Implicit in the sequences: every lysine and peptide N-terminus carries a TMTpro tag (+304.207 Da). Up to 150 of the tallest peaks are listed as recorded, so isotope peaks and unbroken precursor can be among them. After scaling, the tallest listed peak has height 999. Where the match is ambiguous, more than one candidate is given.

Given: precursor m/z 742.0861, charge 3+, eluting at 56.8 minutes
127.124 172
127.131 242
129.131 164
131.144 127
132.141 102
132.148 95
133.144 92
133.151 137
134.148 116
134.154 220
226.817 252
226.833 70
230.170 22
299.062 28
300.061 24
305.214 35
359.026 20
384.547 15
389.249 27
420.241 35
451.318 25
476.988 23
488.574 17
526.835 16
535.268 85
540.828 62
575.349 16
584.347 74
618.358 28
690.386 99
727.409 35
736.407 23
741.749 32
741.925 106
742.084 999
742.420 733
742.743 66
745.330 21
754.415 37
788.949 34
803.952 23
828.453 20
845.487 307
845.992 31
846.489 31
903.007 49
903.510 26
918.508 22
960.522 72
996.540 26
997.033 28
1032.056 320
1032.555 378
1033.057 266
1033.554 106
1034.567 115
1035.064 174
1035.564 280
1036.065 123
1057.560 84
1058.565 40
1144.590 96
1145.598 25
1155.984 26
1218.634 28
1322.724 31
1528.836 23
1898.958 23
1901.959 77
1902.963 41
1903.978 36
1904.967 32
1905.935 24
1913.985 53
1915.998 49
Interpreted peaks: [(389.249, "y3"), (618.358, "y5"), (845.487, "y7"), (960.522, "y8"), (1057.560, "y9"), (1144.590, "y10"), (788.949, "y11++"), (903.007, "y13++"), (420.241, "b1"), (535.268, "b2"), (540.828, "b4++"), (584.347, "b5++"), (690.386, "b7++"), (754.415, "b8++"), (803.952, "b9++"), (918.508, "b11++"), (828.453, "y7-NH3"), (575.349, "b5-H2O++"), (736.407, "prec-NH3+++"), (742.084, "prec+++"), (305.214, "tag ion"), (127.124, "reporter"), (127.131, "reporter"), (129.131, "reporter"), (131.144, "reporter"), (132.141, "reporter"), (132.148, "reporter"), (133.144, "reporter"), (133.151, "reporter"), (134.148, "reporter"), (134.154, "reporter"), (742.420, "prec+++ isotope"), (846.489, "y7 isotope"), (903.510, "y13++ isotope"), (1058.565, "y9 isotope"), (1145.598, "y10 isotope")]
Assignment: DDLKSPDQVTQTLR, probability 99%
Modifications: only the fixed ones
Calculated mass: 2223.2356 Da
Precursor error: +0.4 ppm
Backbone bonds with an ion: 10 of 13
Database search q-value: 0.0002
Protein match: Uncharacterized protein (Bd2030, Q6MLI0)
Residues: 8-21
Observed mass: 2223.236 Da

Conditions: Sampled organism(s): Bdellovibrio bacteriovorus HD100. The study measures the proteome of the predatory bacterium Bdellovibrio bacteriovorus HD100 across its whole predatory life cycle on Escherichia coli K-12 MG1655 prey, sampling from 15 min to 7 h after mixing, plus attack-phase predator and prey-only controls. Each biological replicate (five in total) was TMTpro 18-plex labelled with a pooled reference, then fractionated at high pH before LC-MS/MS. Conditions of this sample: strain: HD100 and K-12 MG1655; material: cell pellet; genotype: wild type; medium: Ca/HEPES buffer. Protein cleavage by trypsin. The peptides were measured on Orbitrap Fusion Lumos.